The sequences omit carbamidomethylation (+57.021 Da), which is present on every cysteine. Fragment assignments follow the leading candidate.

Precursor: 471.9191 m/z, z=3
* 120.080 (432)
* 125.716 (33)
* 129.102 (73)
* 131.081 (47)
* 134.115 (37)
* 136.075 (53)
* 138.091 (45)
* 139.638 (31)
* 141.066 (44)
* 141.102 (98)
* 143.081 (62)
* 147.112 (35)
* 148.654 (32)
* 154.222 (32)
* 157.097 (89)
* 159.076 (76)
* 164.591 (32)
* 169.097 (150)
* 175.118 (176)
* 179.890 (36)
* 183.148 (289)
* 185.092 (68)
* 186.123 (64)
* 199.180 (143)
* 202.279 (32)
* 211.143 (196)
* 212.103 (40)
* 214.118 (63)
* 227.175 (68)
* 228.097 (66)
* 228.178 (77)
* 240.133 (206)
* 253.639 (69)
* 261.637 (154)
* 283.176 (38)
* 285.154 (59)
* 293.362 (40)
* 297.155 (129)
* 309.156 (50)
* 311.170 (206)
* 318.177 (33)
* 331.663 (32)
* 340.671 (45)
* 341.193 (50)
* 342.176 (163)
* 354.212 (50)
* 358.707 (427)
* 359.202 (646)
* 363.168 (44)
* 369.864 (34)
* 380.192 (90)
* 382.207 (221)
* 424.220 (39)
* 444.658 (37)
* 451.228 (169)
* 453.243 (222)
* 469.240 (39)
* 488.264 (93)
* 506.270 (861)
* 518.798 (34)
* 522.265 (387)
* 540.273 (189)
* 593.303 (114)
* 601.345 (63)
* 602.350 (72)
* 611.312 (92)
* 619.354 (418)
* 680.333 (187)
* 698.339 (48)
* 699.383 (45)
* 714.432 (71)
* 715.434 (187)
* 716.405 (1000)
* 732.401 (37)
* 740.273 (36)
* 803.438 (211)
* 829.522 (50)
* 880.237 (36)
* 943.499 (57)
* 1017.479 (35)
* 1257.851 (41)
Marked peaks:
175.118	y(1)
359.202	y(3)
506.270	y(4)
253.639	y(4)^2+
619.354	y(5)
716.405	y(6)
358.707	y(6)^2+
803.438	y(7)
169.097	b(2)
240.133	b(3)
311.170	b(4)
382.207	b(5)
453.243	b(6)
540.273	b(7)
611.312	b(8)
698.339	b(9)
341.193	y(3)-18
342.176	y(3)-17
488.264	y(4)-18
601.345	y(5)-18
699.383	y(6)-17
943.499	y(9)-18
522.265	b(7)-18
593.303	b(8)-18
680.333	b(9)-18
141.102	a(2)
283.176	a(4)
354.212	a(5)
131.081	internal AS-28
141.066	internal AS-18
143.081	internal AA
157.097	internal SP-28
159.076	internal AS
183.148	internal PL-28
185.092	internal SP
211.143	internal PL
214.118	internal AAA
285.154	internal AAAA
120.080	immonium F
Matches:
1) PAAAAASASPLFPSR: confident, 99%
Mods: none | Elemental formula: C63H100N18O19 | Theoretical neutral mass: 1412.7412 Da | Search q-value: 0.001 | Order taken from the database: P1-A2, P13-S14

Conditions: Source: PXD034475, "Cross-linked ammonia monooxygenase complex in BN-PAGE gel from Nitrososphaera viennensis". Species: Nitrososphaera viennensis EN76. The sample: strain: EN76; material: membrane protein complex (ammonia monooxygenase band); treatment: DSSO cross-linking; medium: freshwater medium with ammonium chloride and pyruvate, continuous culture; extract: DDM membrane extract, BN-PAGE band 7. Proteolytic enzyme: trypsin. MS/MS on Q Exactive HF, fragmentation by HCD.